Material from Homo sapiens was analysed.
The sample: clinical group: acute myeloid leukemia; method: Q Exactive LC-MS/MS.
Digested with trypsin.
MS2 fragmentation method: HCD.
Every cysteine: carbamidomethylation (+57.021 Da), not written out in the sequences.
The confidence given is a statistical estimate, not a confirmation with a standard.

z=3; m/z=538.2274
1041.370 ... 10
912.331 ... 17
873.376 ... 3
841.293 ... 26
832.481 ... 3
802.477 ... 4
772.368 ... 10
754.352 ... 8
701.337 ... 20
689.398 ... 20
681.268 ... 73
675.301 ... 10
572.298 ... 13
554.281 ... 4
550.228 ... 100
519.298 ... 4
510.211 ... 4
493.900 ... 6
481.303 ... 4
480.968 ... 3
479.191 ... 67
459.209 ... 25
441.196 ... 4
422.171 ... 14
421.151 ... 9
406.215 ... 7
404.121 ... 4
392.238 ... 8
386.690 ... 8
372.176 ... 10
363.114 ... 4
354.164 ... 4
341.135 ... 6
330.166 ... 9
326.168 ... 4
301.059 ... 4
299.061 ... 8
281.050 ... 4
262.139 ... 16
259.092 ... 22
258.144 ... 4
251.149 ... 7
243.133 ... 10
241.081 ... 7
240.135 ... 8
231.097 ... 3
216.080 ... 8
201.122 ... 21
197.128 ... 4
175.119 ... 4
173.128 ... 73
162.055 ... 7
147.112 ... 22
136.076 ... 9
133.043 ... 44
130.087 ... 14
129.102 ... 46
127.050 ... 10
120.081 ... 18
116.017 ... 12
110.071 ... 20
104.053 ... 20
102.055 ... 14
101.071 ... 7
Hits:
* TVEEIEACMAGCDK 0.99
Calculated mass: 1611.6579 Da; Matched intensity: 77%; Bonds covered: 12 of 13; From protein: Xaa-Pro dipeptidase (PEPD, P12955); Precursor neutral mass: 1611.660 Da
Labelled peaks: 147.112 y1; 262.139 y2; 422.171 y3; 479.191 y4; 550.228 y5; 681.268 y6; 341.135 y6²⁺; 841.293 y7; 421.151 y7²⁺; 912.331 y8; 1041.370 y9; 201.122 b2; 330.166 b3; 459.209 b4; 572.298 b5; 701.337 b6; 772.368 b7; 129.102 y1-H2O; 130.087 y1-NH3; 231.097 y4-H2O²⁺; 441.196 b4-H2O; 554.281 b5-H2O; 754.352 b7-H2O; 173.128 a2; 241.081 int(EE-H2O); 243.133 int(EI); 259.092 int(EE); 354.164 int(EEI-H2O); 363.114 int(ACM); 372.176 int(EEI); 404.121 int(AGCD); 102.055 imm E; 104.053 imm M; 133.043 imm C(cam)